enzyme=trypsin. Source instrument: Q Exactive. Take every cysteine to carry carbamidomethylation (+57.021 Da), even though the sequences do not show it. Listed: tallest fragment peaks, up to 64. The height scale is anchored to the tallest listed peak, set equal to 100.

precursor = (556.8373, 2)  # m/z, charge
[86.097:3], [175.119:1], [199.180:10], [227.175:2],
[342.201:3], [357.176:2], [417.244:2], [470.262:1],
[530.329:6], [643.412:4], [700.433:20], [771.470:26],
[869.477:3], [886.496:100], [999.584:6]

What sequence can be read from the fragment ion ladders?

Precursor m/z 556.8373 at 2+ works out to 1111.660 Da neutral mass.

Stepping through the y ions from the C-terminus, beginning from water plus a proton (19.018):
y1 175.119: +156.101 = R
y3 417.244: +242.125 = a gap that fits E + L/I, or K + N (order open)
y4 530.329: +113.085 = L/I
y5 643.412: +113.083 = L/I
y6 700.433: +57.021 = G
y7 771.470: +71.037 = A
y8 886.496: +115.026 = D
y9 999.584: +113.088 = L/I
Between the last y ion and the whole peptide (MH+): 113.08 = L/I

b ladder, read from the N-terminal end, beginning with a proton (1.007):
b2 227.175: +226.168 = a gap consistent with L/I + L/I
b3 342.201: +115.026 = D
b ion 470.262: +128.061 = a gap that fits Q, or A + G (order open)

That gives LLDAGLL[242.125 Da]R; these steps do not settle the rest. Each L may be isoleucine.

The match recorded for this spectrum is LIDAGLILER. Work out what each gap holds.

Gap 242.125 -> LE (242.127)
Whole peptide: calculated 1111.660 Da, measured 1111.660.

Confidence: near certain
Ion assignments: 86.097 = immonium L/I | 175.119 = y1 | 199.180 = a2 | 227.175 = b2 | 342.201 = b3 | 357.176 = int. IDAG | 417.244 = y3 | 470.262 = b5 | 530.329 = y4 | 643.412 = y5 | 700.433 = y6 | 771.470 = y7 | 869.477 = y8-NH3 | 886.496 = y8 | 999.584 = y9